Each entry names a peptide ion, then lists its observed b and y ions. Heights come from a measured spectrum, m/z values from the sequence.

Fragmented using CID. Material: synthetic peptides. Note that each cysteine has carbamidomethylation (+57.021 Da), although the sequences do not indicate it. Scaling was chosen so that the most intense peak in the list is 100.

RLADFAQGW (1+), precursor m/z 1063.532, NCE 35
859.442  15% b8
802.421  12% b7
674.362  6% b6
603.325  7% b5
456.257  100% b4
341.230  4% b3

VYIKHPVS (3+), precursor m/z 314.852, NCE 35
567.325  4% y5
422.240  100% y7^2+
419.253  26% b7^2+
369.719  9% b6^2+
340.708  41% y6^2+
302.171  9% y3
284.166  1% y5^2+
263.139  11% b2
106.050  7% y1

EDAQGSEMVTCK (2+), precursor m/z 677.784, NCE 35
1225.519  1% y11
1208.456  4% b11
1110.492  6% y10
1048.425  5% b10
1039.455  12% y9
947.378  22% b9
911.396  100% y8
854.375  17% y7
848.309  6% b8
767.343  25% y6
717.269  6% b7
638.300  33% y5
613.263  8% y11^2+
588.226  4% b6
555.750  18% y10^2+
520.231  18% y9^2+
507.260  24% y4
501.194  3% b5
444.173  8% b4
427.691  4% y7^2+
408.191  76% y3
316.114  3% b3
307.143  13% y2
245.077  3% b2

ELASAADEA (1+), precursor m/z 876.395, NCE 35
787.347  100% b8
747.352  2% y8
658.304  37% b7
634.268  12% y7
563.231  8% y6
543.277  12% b6
476.199  7% y5
472.240  10% b5
405.162  1% y4
401.203  2% b4
334.124  2% y3
314.171  3% b3

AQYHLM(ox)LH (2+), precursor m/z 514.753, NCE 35
873.429  60% b7
829.403  100% y6
760.345  20% b6
666.339  67% y5
613.309  20% b5
529.280  40% y4
500.225  23% b4
479.234  10% y7^2+
416.196  27% y3
415.205  93% y6^2+
363.166  17% b3
333.673  10% y5^2+
269.161  13% y2
250.616  3% b4^2+
200.103  40% b2
156.077  27% y1

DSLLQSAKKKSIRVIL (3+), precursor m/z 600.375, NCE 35
971.552  11% b9
956.661  6% y8
843.457  7% b8
842.546  3% y15^2+
834.512  15% b15^2+
828.567  13% y7
799.030  35% y14^2+
777.970  5% b14^2+
742.488  100% y13^2+
728.436  5% b13^2+
715.362  4% b7
700.472  34% y6
685.946  63% y12^2+
650.385  2% b12^2+
644.325  1% b6
621.916  20% y11^2+
613.440  8% y5
578.400  15% y10^2+
557.293  17% b5
550.327  18% b10^2+
542.882  27% y9^2+
500.355  7% y4
486.280  13% b9^2+
478.834  11% y8^2+
429.234  6% b4
422.232  1% b8^2+
414.787  8% y7^2+
344.254  1% y3
316.150  8% b3
245.186  2% y2
203.066  3% b2

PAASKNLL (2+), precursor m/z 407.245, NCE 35
716.430  32% y7
682.388  16% b7
645.393  100% y6
574.356  24% y5
569.304  3% b6
487.324  8% y4
455.261  9% b5
358.719  16% y7^2+
341.698  43% b7^2+
327.166  11% b4
323.200  2% y6^2+
285.156  2% b6^2+
245.186  7% y2
240.134  11% b3
228.134  7% b5^2+
169.097  44% b2
132.102  3% y1

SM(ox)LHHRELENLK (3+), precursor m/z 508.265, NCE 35
745.409  11% y6
688.841  72% b11^2+
644.860  94% y10^2+
632.299  94% b10^2+
622.277  11% b5
616.366  6% y5
588.318  100% y9^2+
575.277  17% b9^2+
519.788  61% y8^2+
485.218  28% b4
454.214  11% b7^2+
451.259  50% y7^2+
389.693  17% b6^2+
374.240  11% y3
348.159  6% b3
235.075  11% b2

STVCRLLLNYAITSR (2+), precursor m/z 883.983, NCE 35
1592.846  15% b14
1505.814  11% b13
1404.767  43% b12
1291.683  45% b11
1220.646  23% b10
1163.678  100% y10
1057.582  32% b9
1050.594  87% y9
943.539  36% b8
937.510  98% y8
840.467  30% y14^2+
830.455  45% b7
824.426  83% y7
789.943  9% y13^2+
753.411  9% b13^2+
740.409  21% y12^2+
717.371  17% b6
710.383  40% y6
702.887  2% b12^2+
660.393  30% y11^2+
646.345  6% b11^2+
610.826  15% b10^2+
604.287  34% b5
547.320  26% y5
529.295  6% b9^2+
525.801  2% y9^2+
476.283  19% y4
472.273  2% b8^2+
448.186  4% b4
363.199  21% y3
262.151  4% y2

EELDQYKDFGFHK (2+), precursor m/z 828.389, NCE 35
1509.664  11% b12
1372.606  11% b11
1169.574  22% y9
1168.516  17% b9
1041.515  50% y8
1021.447  50% b8
878.452  56% y7
778.325  17% b6
755.336  72% b12^2+
750.357  50% y6
699.346  78% y11^2+
686.806  11% b11^2+
642.804  22% y10^2+
635.330  100% y5
585.291  28% y9^2+
511.227  6% b8^2+
488.262  11% y4
453.714  11% b7^2+
439.730  11% y7^2+
372.177  33% b3
284.172  11% y2

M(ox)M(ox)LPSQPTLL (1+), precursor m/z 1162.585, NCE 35
1031.490  93% b9
1015.549  2% y9
918.406  14% b8
868.514  34% y8
817.358  2% b7
755.430  100% y7
720.305  86% b6
592.247  11% b5
571.345  7% y5
505.215  2% b4
443.286  17% y4
408.162  19% b3